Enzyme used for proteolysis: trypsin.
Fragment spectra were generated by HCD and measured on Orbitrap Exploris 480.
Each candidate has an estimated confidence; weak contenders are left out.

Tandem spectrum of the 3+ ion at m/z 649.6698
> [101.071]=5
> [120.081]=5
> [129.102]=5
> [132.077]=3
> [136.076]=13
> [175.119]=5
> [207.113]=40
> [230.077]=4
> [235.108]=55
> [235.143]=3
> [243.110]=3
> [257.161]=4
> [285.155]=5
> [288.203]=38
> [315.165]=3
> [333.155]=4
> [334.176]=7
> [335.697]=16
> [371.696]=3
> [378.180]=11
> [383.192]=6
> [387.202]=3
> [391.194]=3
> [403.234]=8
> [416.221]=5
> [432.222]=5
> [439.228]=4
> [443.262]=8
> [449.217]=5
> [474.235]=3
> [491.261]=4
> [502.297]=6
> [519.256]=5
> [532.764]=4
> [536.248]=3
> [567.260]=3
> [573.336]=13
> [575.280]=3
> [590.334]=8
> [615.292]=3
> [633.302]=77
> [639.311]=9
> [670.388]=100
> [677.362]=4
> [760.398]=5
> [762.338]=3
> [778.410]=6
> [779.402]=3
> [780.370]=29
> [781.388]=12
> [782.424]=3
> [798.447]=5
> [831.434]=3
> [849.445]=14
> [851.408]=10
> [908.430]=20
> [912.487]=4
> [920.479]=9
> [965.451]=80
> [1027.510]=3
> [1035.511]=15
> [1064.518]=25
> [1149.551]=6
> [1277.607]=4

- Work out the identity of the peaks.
  Q immonium at 101.071, F immonium at 120.081, y1 at 175.119, y2 at 288.203, SQV internal at 315.165, VFS internal at 334.176, y6++ at 335.697, PAVD internal at 383.192, y3 at 403.234, b8-H2O++ at 416.221, b4 at 443.262, y4 at 502.297, y5 at 573.336, b11++ at 575.280, b5 at 590.334, b12++ at 639.311, y6 at 670.388, b6 at 677.362, b7-H2O at 760.398, b7 at 778.410, y7 at 798.447, b8-H2O at 831.434, b8 at 849.445, y8 at 912.487, b9 at 920.479, y9 at 1027.510, b10 at 1035.511, b11 at 1149.551, b12 at 1277.607

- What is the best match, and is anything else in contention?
  KSQVFSTAADNQPAVDIR
Probability correct: 0.99

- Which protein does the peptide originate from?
  Chaperone protein DnaK (dnaK, B2UKV6), residues 419 to 436.